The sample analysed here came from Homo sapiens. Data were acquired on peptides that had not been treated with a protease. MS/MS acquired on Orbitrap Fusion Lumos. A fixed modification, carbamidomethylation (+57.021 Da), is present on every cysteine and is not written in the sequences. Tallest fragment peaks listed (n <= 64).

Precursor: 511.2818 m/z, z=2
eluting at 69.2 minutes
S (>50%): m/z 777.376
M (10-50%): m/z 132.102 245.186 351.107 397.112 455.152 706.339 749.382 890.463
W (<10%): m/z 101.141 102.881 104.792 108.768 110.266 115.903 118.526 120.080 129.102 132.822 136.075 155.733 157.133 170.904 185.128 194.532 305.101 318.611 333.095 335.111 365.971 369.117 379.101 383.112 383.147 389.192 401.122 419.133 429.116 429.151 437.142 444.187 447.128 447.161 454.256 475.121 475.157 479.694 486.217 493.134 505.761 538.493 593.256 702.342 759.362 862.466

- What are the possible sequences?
  KYEDGIALL
Match confidence: probable

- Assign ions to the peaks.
  777.376 b7
890.463 b8
706.339 b6
132.102 y1
245.186 y2
749.382 a7
593.256 b5
759.362 b7-H2O
862.466 a8
185.128 internal IA
389.192 b7^2
157.133 internal IA-CO
136.075 imm(Y)

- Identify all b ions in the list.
  b5, b6, b7 and b8.

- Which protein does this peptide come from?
  Anaphase-promoting complex subunit 7 (ANAPC7, Q9UJX3), residues 457 to 465.

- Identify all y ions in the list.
  y1 and y2.

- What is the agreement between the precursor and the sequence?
  Theory gives m/z 511.2819; the error is then -0.1 ppm.